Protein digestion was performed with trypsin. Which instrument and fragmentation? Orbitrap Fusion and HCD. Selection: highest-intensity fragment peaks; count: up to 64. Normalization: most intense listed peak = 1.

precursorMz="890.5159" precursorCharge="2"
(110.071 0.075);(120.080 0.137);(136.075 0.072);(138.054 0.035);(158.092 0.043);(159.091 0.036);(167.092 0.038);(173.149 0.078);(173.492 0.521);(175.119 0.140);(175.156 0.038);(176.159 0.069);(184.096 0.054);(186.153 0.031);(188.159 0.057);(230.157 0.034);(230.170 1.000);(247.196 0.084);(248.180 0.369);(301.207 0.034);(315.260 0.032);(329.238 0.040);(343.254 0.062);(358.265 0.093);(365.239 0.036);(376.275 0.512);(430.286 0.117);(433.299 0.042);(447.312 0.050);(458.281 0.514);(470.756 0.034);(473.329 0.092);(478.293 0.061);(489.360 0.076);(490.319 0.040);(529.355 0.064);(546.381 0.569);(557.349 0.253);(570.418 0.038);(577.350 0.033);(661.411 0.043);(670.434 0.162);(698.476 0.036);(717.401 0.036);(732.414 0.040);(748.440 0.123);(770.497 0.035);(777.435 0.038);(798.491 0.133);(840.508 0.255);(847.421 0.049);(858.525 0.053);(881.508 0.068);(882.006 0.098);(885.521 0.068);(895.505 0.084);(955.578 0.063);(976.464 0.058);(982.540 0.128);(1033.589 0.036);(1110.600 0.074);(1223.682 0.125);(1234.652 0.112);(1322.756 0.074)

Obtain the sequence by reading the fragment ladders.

The precursor ion (m/z 890.5159, charge 2+) has a neutral mass of 1779.017 Da.

y fragments, read from the C-terminus, starting with one water and one proton (19.018):
y1 376.275: +357.257 = K(+229.16)
y2 489.360: +113.085 = L/I
y3 546.381: +57.021 = G
y4 661.411: +115.030 = D
y5 748.440: +87.029 = S
y6 895.505: +147.065 = F
y7 982.540: +87.035 = S
y8 1110.600: +128.060 = Q
y9 1223.682: +113.082 = L/I
y10 1322.756: +99.074 = V
The gap from the last y ion to the whole peptide (MH+) is 457.27, which corresponds to maybe D + L/I, or E + V, or M + P, or N + N, after taking off the terminal +229.16; order not shown

b ions read from the N-terminal end; the starting point is a proton (1.007):
b 458.281: +457.274 = maybe D + L/I, or E + V, or M + P, after taking off the terminal +229.16; order not shown
b 557.349: +99.068 = V
b 670.434: +113.085 = L/I
b 798.491: +128.057 = Q
b 885.521: +87.030 = S
b 1234.652: +349.131 = maybe W + Y; order not shown
The whole peptide (MH+ - H2O) lies 527.36 above the last b ion, matching a stretch that the mass alone does not identify

Combined: [457.274]VLQSFSDGLK(tmt). These steps give only the mass of each gap. Mass does not tell L from I, so L stands for either.

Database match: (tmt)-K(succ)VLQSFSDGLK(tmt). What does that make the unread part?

(tmt)-K(succ) weighs 457.274, for the gap of 457.274.
Calculated mass 1779.018 Da; observed 1779.017 Da.

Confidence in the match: very likely
Peak identities:
  120.080 imm. F
  230.170 tag ion
  358.265 y1-H2O
  376.275 y1
  430.286 a1
  458.281 b1
  489.360 y2
  529.355 a2
  546.381 y3
  557.349 b2
  661.411 y4
  670.434 b3
  748.440 y5
  770.497 a4
  798.491 b4
  881.508 precursor-H2O(2+)
  882.006 precursor-NH3(2+)
  885.521 b5
  895.505 y6
  982.540 y7
  1110.600 y8
  1223.682 y9
  1234.652 b8
  1322.756 y10